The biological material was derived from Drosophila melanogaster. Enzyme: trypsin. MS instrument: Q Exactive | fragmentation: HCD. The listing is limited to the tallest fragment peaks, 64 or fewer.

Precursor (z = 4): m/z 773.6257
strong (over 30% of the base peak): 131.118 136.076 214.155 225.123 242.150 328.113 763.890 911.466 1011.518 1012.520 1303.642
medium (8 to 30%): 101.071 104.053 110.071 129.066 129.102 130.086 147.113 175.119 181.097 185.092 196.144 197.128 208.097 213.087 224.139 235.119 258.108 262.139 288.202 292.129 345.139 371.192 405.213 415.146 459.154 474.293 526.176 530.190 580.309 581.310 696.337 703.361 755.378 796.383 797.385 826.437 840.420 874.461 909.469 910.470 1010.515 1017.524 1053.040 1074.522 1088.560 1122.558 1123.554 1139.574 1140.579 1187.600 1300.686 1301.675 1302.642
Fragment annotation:
101.071  immonium Q
104.053  immonium M
110.071  immonium H
129.102  y1-H2O
130.086  y1-NH3
136.076  immonium Y
147.113  y1
214.155  a2
224.139  b2-H2O
225.123  b2-NH3
242.150  b2
262.139  y2
328.113  int(PDD)
345.139  int(QES)
371.192  b3
415.146  int(SPDD)
459.154  int(PDDM)
474.293  y4
530.190  int(PDDMA)
703.361  y6
840.420  y7
874.461  y15^2
1017.524  y18^2
1053.040  y19^2
1074.522  y9
1088.560  y20^2
1187.600  y10
1300.686  y11
Top hit: LQESPDDMAAGQTPHNVLLYAHNDLVDK
How sure: 0.99
Elemental formula: C133H207N37O46S
Monoisotopic mass: 3090.4717 Da
Bonds covered: 14 of 27
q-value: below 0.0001
Measured neutral mass: 3090.474 Da